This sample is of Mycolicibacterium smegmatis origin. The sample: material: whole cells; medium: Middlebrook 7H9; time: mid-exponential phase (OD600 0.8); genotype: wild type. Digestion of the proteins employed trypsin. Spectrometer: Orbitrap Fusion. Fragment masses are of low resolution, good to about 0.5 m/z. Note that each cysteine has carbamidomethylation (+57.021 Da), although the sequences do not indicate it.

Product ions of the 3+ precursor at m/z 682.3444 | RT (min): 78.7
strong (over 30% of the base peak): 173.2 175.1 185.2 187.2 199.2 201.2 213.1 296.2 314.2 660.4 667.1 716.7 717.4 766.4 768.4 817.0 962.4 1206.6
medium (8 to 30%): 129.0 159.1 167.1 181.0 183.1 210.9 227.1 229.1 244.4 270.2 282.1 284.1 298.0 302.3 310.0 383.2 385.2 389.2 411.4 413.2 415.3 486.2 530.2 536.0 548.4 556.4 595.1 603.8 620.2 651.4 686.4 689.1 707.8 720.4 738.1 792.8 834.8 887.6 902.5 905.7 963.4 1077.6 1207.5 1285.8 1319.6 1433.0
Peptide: DPTVTVLIEDGHTYDTLR [0.99]
Calculated monoisotopic mass: 2044.0113 Da; Precursor error: +0.0 ppm; Explained intensity: 43%; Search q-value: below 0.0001; Protein match: Pyridoxamine 5'-phosphate oxidase family protein (MSMEG_0048, A0QNH8); Protein positions: 68-85; Organism: Mycolicibacterium smegmatis; Observed mass: 2044.011 Da
Annotation:
- y1, 175.1
- a2, 185.2
- b2, 213.1
- y2-H2O, 270.2
- b3-H2O, 296.2
- b3, 314.2
- y3, 389.2
- b4, 413.2
- y9-H2O++, 530.2
- y10++, 603.8
- y11-H2O++, 651.4
- y11++, 660.4
- y12++, 716.7
- y13++, 766.4
- y6, 768.4
- y14++, 817.0
- y8, 962.4
- y8 M+1, 963.4
- y9, 1077.6
- y10, 1206.6
- y10 M+1, 1207.5
- y11, 1319.6